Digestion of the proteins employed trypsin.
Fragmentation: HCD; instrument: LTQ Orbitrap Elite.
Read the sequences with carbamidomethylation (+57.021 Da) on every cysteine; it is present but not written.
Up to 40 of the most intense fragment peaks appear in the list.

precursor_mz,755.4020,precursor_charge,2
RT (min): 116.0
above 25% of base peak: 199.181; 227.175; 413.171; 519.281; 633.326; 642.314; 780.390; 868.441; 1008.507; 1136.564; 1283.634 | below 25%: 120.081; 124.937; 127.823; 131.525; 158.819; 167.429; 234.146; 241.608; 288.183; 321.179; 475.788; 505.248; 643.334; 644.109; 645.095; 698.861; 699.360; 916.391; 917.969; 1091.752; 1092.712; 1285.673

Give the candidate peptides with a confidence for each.
- ILFQK(+100.02)FNPTSSK, 99%

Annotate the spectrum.
120.081: immonium F
199.181: a2+
227.175: b2+
234.146: y2+
321.179: y3+
519.281: y5+
633.326: y6+
642.314: y10++
698.861: y11++
699.360: y11++ 13C
780.390: y7+
1008.507: y8+
1136.564: y9+
1283.634: y10+

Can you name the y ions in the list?
y2, y3, y5, y6, y7, y8, y9, y10 and y11.

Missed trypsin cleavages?
No site was missed.

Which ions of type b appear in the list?
b2.

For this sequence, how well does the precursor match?
We calculate m/z 755.4010, so the error is +1.3 ppm.